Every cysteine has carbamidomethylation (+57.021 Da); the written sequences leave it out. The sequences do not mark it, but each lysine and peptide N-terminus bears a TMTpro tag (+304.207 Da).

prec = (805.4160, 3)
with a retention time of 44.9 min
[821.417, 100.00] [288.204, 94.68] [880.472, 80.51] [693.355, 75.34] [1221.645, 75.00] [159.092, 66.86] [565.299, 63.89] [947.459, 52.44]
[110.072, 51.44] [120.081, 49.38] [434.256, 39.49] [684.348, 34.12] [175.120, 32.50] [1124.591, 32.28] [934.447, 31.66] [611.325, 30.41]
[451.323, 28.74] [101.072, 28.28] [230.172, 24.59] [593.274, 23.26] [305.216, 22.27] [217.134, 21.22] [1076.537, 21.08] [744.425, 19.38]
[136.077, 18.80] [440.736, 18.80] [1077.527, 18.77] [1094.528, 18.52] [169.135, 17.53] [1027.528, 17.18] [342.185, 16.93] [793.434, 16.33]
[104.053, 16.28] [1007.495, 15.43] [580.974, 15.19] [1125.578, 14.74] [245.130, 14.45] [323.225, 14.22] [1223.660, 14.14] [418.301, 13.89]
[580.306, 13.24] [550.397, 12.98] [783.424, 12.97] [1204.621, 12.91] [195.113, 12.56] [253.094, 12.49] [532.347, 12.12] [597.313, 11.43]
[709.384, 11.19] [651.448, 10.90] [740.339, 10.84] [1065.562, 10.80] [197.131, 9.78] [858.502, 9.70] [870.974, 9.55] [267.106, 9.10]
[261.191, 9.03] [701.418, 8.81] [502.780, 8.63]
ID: EMQQWSVPPFPVSGHDIR (high, 99%)
Calculated monoisotopic mass: 2413.2173 Da
Cleavages seen: 15 of 17
Protein: CCA tRNA nucleotidyltransferase 1, mitochondrial (Trnt1, Q8K1J6)
Stretches of unproven order: G14-D16
Peak identities: 175.120 (y1); 288.204 (y2); 597.313 (y5); 684.348 (y6); 783.424 (y7); 880.472 (y8); 440.736 (y8^2+); 1027.528 (y9); 1124.591 (y10); 1221.645 (y11); 611.325 (y11^2+); 434.256 (b1); 565.299 (b2); 693.355 (b3); 821.417 (b4); 1007.495 (b5); 1094.528 (b6); 1204.621 (y11-NH3); 169.135 (int(VP-CO)); 195.113 (int(PP)); 197.131 (int(VP)); 217.134 (int(PF-CO)); 245.130 (int(PF)); 253.094 (int(HD)); 342.185 (int(PPF)); 593.274 (int(PVSGHD)); 101.072 (Q immonium); 104.053 (M immonium); 110.072 (H immonium); 120.081 (F immonium); 159.092 (W immonium); 305.216 (whole tag)

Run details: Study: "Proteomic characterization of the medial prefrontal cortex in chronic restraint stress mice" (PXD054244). The sample material stems from Mus musculus. Experimental condition: material: medial prefrontal cortex. The digestion used trypsin. Spectrometer: Orbitrap Fusion Lumos.